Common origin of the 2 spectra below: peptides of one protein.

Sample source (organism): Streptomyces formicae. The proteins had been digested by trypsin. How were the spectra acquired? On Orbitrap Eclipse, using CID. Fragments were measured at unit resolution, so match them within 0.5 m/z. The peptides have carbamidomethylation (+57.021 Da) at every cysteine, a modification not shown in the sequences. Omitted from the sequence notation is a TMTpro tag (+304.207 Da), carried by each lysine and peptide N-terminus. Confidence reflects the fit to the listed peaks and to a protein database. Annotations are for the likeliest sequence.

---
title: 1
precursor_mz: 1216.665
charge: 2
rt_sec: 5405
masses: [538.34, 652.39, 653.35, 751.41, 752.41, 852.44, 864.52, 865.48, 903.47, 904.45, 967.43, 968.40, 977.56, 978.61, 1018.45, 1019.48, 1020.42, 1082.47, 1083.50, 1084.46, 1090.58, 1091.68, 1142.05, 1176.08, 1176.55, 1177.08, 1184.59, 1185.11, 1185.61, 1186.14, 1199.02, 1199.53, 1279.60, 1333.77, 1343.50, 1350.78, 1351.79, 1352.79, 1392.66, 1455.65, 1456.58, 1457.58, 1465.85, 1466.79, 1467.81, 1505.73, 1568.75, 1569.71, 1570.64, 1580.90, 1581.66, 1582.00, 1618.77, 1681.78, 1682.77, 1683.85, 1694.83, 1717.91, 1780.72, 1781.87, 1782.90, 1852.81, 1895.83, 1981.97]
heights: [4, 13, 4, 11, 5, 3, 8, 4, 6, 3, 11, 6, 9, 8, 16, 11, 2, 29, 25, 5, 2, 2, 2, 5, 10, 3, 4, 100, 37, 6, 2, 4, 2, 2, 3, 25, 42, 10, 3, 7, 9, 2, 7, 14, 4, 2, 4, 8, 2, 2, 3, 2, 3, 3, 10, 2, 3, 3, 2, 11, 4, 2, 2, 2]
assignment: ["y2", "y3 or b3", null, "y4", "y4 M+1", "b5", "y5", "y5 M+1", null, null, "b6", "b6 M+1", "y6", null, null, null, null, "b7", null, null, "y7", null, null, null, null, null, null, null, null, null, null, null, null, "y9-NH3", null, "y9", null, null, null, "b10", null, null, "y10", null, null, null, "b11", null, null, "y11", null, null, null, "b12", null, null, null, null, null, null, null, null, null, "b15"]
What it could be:
#1 M(+15.99)EASLDDPYILIVNSK [very strong]

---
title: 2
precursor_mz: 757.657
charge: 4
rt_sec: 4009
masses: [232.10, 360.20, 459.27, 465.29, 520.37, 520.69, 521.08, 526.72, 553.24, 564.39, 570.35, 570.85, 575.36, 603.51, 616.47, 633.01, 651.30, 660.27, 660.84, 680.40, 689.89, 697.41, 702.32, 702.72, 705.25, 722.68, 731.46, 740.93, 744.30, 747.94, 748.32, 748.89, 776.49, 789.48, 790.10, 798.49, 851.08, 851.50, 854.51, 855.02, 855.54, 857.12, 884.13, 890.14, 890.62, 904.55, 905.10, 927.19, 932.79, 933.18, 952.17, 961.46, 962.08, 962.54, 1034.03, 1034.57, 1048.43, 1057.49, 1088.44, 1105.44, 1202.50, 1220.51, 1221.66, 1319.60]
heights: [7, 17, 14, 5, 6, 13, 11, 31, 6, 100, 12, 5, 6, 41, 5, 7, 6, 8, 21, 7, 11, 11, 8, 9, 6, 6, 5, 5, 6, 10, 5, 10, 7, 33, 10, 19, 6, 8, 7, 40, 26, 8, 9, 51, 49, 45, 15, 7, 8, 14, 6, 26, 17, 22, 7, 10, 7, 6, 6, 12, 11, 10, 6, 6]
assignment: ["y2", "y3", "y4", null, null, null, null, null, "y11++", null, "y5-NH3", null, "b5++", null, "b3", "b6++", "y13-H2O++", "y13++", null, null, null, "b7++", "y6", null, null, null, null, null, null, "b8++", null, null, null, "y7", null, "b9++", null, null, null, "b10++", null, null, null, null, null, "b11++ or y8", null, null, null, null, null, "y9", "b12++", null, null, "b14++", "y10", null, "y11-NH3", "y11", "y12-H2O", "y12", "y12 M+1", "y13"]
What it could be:
#1 VVITKDETTIVDGSGDSDQVQGR [very strong]

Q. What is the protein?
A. Chaperonin GroEL (groEL, A0A291QB28).

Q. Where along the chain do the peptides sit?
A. MEASLDDPYILIVNSK (209-224), VVITKDETTIVDGSGDSDQVQGR (321-343).

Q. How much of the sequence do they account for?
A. 39 of the 541 residues, or 7%.